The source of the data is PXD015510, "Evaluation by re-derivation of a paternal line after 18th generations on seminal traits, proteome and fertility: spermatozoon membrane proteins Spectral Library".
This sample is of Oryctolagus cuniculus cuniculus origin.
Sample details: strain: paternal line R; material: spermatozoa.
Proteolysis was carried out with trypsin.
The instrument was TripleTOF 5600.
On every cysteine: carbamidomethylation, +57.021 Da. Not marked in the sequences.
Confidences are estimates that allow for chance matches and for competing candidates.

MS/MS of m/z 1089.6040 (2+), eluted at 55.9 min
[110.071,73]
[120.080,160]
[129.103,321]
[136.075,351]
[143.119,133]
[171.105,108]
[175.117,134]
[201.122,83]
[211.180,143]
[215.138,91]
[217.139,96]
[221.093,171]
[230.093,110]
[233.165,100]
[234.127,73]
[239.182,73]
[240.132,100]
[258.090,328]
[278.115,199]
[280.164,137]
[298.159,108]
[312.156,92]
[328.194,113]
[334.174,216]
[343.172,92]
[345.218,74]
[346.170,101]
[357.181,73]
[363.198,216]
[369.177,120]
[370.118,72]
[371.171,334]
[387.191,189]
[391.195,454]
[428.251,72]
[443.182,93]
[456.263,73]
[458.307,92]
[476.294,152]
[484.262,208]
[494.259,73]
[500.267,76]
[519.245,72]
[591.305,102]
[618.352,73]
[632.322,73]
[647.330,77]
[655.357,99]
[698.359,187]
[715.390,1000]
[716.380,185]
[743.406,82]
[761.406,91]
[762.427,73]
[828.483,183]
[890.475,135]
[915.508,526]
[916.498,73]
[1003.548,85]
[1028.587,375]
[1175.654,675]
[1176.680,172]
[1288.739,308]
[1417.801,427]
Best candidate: GLYGIKEEIFLSIPCILGR (high, 99%)
Mods: only the fixed ones
Molecular formula: C101H164N24O27S
Bond coverage: 13 of 18
From protein: L-lactate dehydrogenase (LDHC, G1TIS1)
Taxon: Oryctolagus cuniculus
Observed mass: 2177.193 Da
Peak identities:
immonium F 120.080
immonium Y 136.075
a2+ 143.119
y1+ 175.117
int. LS 201.122
int. YG 221.093
int. PC-CO 230.093
int. PC 258.090
y3-NH3+ 328.194
b3+ 334.174
y3+ 345.218
int. IPC 371.171
b4+ 391.195
int. GIKE 428.251
y4+ 458.307
int. IKEE 500.267
int. EEIF 519.245
y5+ 618.352
y6-NH3+ 698.359
y6+ 715.390
b7-H2O+ 743.406
b7+ 761.406
y7+ 828.483
b8+ 890.475
y8+ 915.508
b9+ 1003.548
y9+ 1028.587
y10+ 1175.654
y11+ 1288.739
y12+ 1417.801